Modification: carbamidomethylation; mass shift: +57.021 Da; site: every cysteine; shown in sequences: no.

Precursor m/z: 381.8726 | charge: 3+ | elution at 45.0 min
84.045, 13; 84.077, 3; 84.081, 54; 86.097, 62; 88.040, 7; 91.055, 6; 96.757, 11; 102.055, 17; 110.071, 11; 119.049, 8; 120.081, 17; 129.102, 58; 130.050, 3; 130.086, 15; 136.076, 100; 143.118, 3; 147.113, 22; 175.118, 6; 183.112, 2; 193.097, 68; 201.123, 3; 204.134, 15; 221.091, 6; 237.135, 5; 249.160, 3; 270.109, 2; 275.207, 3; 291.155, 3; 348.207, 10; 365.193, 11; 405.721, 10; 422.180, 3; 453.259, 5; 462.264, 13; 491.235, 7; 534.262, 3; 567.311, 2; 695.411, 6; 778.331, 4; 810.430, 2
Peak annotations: [(147.113, "y1"), (275.207, "y2"), (567.311, "y4"), (695.411, "y5"), (348.207, "y5(2+)"), (810.430, "y6"), (405.721, "y6(2+)"), (462.264, "y7(2+)"), (221.091, "b2"), (129.102, "y1-H2O"), (130.086, "y1-NH3"), (453.259, "y7-H2O(2+)"), (193.097, "a2"), (84.045, "imm(E-H2O)"), (84.081, "imm(K-NH3)"), (86.097, "imm(L/I)"), (88.040, "imm(D)"), (102.055, "imm(E)"), (136.076, "imm(Y)")]
Plausible peptides: {"GYLDKEYKK": "high"}
Modifications: none
Chemical formula: C53H82N12O16
Mass error: -1.1 ppm
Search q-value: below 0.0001
Source protein: K Homology domain-containing protein (TRIADDRAFT_28388, B3S381)
Residues: 341-349
Neutral mass: 1142.596 Da

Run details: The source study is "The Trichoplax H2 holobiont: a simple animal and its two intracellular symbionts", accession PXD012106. The material is from Trichoplax sp. H2. Sample details: material: whole animals. Digestion: trypsin. Note that the data were acquired on Q Exactive with HCD fragmentation.